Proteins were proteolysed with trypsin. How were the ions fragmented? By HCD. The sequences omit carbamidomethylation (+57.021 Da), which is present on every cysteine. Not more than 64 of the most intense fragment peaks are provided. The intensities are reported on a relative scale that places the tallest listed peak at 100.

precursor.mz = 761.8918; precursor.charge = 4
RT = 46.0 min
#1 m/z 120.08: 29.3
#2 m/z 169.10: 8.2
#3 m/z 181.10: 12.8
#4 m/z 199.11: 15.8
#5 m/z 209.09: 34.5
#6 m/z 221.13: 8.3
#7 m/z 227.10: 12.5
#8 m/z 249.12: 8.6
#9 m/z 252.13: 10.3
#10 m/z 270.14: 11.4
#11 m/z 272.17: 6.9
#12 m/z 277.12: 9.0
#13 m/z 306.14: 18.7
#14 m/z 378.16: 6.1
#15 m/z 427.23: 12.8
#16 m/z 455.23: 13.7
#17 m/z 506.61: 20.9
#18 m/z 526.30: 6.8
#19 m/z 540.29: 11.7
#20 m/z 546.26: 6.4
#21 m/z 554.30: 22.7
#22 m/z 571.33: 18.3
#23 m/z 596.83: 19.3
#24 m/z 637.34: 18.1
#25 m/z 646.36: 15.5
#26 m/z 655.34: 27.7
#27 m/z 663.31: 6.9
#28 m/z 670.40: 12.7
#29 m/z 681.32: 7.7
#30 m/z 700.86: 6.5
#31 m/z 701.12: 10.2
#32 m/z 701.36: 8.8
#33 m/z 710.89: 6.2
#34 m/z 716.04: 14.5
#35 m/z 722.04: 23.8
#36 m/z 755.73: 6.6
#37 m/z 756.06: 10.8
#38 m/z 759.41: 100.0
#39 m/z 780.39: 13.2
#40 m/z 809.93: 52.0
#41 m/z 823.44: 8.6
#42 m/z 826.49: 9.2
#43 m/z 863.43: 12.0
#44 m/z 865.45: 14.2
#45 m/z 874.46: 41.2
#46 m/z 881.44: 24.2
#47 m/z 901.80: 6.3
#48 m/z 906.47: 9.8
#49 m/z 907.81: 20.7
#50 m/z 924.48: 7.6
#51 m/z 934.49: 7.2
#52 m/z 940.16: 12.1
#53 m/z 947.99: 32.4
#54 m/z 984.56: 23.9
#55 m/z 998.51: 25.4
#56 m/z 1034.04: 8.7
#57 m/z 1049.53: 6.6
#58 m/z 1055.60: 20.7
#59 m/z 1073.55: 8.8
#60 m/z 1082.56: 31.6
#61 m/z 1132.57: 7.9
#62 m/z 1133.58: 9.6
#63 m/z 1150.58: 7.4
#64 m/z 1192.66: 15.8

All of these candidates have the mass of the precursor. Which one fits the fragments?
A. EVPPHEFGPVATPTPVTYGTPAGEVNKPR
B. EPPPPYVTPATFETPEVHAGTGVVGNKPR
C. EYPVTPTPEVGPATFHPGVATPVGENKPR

B

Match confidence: almost certain
Matched peaks: 272.17 y2 | 571.33 y5 | 670.40 y6 | 826.49 y8 | 984.56 y10 | 1055.60 y11 | 1192.66 y12 | 596.83 y12^2+ | 646.36 y13^2+ | 710.89 y14^2+ | 759.41 y15^2+ | 506.61 y15^3+ | 809.93 y16^2+ | 540.29 y16^3+ | 874.46 y17^2+ | 947.99 y18^2+ | 998.51 y19^2+ | 1034.04 y20^2+ | 1082.56 y21^2+ | 722.04 y21^3+ | 755.73 y22^3+ | 907.81 y26^3+ | 940.16 y27^3+ | 227.10 b2 | 681.32 b6 | 780.39 b7 | 881.44 b8 | 1049.53 b10 | 1150.58 b11 | 865.45 y17-H2O^2+ | 1073.55 y21-H2O^2+ | 209.09 b2-H2O | 306.14 b3-H2O | 663.31 b6-H2O | 863.43 b8-H2O | 1132.57 b11-H2O | 199.11 a2 | 169.10 int PA | 221.13 int TF-CO | 249.12 int TF | 252.13 int TPA-H2O | 270.14 int TPA | 277.12 int FE | 378.16 int TFE | 455.23 int PPPY | 546.26 int PATFE | 554.30 int PPPYV | 655.34 int PPPYVT | 120.08 immonium F | 756.06 y22^3+ 13C | 1133.58 b11-H2O 13C